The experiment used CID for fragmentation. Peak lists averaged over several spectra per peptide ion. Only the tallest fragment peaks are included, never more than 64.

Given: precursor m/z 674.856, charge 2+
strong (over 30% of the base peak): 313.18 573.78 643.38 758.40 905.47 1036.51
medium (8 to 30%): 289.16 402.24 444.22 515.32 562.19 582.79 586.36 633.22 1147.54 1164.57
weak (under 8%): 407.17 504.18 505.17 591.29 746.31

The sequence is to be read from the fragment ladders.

The precursor sits at m/z 674.856 with charge 2+, so the neutral mass is 1347.697 Da.

The y series goes from the C-terminus, and its starting value is water plus a proton (19.018):
y 289.16: +270.14 = a mass that would fit N + R
y 402.24: +113.08 = L/I
y 515.32: +113.08 = L/I
y 586.36: +71.04 = A
y 643.38: +57.02 = G
y 758.40: +115.02 = D
y 905.47: +147.07 = F
y 1036.51: +131.04 = M
y 1164.57: +128.06 = Q
Between the last y ion and the whole peptide (MH+): 184.13 = a mass that would fit A + L/I

The b-ion series, read from the N-terminus, with a start of 1.007 (one proton):
b 313.18: +312.17 = a stretch that the mass alone does not identify
b 444.22: +131.04 = M
b 591.29: +147.07 = F

These steps get as far as (184.13 Da)QMFDGALL(270.14 Da), leaving the gaps open. L stands for leucine or isoleucine, which have the same mass.

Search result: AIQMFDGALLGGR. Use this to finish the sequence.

AI accounts for the 184.13 gap (calc. 184.121).
GGR accounts for the 270.14 gap (calc. 270.144).
Peptide mass: 1347.697 Da (calculated).

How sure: 0.99
Marked peaks: 905.47 = y9 | 758.40 = y8 | 1036.51 = y10 | 643.38 = y7 | 573.78 = y11-H2O++ | 313.18 = b3 | 1164.57 = y11 | 515.32 = y5 | 402.24 = y4 | 289.16 = y3 | 582.79 = y11++ | 586.36 = y6 | 444.22 = b4 | 1147.54 = y11-NH3 | 746.31 = b7-NH3 | 591.29 = b5 | 407.17 = int QMF